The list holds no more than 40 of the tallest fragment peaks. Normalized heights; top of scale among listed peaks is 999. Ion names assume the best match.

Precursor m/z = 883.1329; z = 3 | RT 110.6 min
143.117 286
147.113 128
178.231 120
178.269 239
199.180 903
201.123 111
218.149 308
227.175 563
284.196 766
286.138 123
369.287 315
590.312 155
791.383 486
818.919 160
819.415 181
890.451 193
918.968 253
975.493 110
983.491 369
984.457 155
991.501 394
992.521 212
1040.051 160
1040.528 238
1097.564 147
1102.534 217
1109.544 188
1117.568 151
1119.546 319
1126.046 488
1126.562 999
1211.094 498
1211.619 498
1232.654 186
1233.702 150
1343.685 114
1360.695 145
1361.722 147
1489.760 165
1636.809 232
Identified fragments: 147.113 -> y1, 199.180 -> a2, 201.123 -> y2-NH3, 218.149 -> y2, 227.175 -> b2, 284.196 -> b3, 286.138 -> int IGD, 590.312 -> y5, 791.383 -> y7, 818.919 -> y14^2, 819.415 -> y14^2+i, 890.451 -> y8, 918.968 -> y16^2, 983.491 -> y17^2, 991.501 -> y9, 1040.051 -> y18^2, 1097.564 -> y19^2, 1102.534 -> y10-NH3, 1119.546 -> y10, 1126.046 -> y20^2, 1211.094 -> y22^2, 1232.654 -> y11, 1343.685 -> y12-NH3, 1360.695 -> y12, 1489.760 -> y13, 1636.809 -> y14
Shortlist:
  LLGIGDIESLFEQLQTVSNKEDAK 99%
PTMs: none
Chemical formula: C116H191N29O41
Precursor error: +0.6 ppm
Intensity explained: 67%
Bond coverage: 18 of 23
Order not shown by the fragments: S9-L10, S18-N19, K20-D22

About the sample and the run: Protease for the digest: trypsin. The data were collected using HCD fragmentation.